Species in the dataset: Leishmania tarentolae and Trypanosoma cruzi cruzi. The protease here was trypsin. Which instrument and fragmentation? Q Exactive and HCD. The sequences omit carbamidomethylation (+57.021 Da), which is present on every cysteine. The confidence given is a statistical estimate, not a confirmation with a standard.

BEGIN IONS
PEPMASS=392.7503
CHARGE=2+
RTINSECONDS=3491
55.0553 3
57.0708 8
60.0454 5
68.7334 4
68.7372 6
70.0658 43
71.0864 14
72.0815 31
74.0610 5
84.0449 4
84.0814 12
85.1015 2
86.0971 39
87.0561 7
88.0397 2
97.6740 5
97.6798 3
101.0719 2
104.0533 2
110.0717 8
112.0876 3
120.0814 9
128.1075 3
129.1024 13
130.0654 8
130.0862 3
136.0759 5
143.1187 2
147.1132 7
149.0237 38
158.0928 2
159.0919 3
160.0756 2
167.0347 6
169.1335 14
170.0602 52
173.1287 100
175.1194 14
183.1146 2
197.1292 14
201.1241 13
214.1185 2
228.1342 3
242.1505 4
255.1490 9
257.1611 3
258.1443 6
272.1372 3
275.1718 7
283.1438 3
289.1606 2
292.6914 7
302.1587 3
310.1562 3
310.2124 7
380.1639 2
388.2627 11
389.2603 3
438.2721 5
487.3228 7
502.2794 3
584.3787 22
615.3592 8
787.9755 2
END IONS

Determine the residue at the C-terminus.
Lysine (K).

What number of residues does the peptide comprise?
7 residues long.

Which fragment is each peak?
60.0454 a_1 | 70.0658 Imm-P | 72.0815 Imm-V | 84.0449 Imm-Q-NH3 | 84.0814 Imm-K-NH3 | 86.0971 Imm-L/I | 101.0719 Imm-Q | 129.1024 y_1-H2O | 130.0862 y_1-NH3 | 147.1132 y_1 | 169.1335 PV-CO internal | 173.1287 a_2 | 183.1146 b_2-H2O | 197.1292 PV internal | 201.1241 b_2 | 242.1505 LQ internal | 257.1611 y_2-H2O | 258.1443 y_2-NH3 | 275.1718 y_2 | 292.6914 y_5++ | 310.2124 LPV internal | 438.2721 PVLQ internal | 487.3228 y_4 | 584.3787 y_5

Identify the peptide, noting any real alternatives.
SLPVLQK, confident, 98%

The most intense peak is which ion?
At m/z 173.1287: a_2, corresponding to the first 2 residues (SL), charge 1+, minus CO.

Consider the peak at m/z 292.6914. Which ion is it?
The ion y_5++ accounts for m/z 292.6914: the last 5 residues (PVLQK), charge 2+.

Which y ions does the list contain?
y1, y2, y4 and y5.

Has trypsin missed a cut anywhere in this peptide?
No missed sites.